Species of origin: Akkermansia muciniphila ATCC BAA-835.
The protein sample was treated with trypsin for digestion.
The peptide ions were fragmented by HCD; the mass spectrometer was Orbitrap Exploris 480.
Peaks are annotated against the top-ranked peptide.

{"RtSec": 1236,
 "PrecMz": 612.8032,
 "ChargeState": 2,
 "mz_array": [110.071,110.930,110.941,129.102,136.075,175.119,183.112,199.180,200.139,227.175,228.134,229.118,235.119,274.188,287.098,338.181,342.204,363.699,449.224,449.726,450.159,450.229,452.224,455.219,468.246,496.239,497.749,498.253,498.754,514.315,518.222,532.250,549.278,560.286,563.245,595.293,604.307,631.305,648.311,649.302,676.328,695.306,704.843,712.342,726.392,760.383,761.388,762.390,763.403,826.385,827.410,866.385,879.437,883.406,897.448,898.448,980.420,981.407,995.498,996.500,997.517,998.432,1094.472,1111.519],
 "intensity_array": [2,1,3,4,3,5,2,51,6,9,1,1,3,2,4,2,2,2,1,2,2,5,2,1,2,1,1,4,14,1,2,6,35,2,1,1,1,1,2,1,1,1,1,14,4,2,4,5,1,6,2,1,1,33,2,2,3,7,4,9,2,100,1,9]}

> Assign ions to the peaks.
  175.119 y1 +R
  338.181 y2 +Y
  452.224 y3 +N
  549.278 y4 +P
  712.342 y5 +Y
  826.385 y6 +N
  883.406 y7 +G
  998.432 y8 +D
  1111.519 y9 +I
  227.175 b2 +LI
  342.204 b3 +D
  676.328 b6 +GNY
  532.250 y4-NH3
  866.385 y7-NH3
  980.420 y8-H2O
  981.407 y8-NH3
  496.239 b5-NH3
  199.180 a2
  229.118 int(ID)
  287.098 int(DGN)
  450.159 int(DGNY)
  136.075 Imm-Y

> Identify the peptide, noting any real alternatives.
LIDGNYPNYR
Confidence: 99%
Other candidates: none

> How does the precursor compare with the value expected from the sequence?
The calculated value is m/z 612.8040, and the resulting error is -1.3 ppm.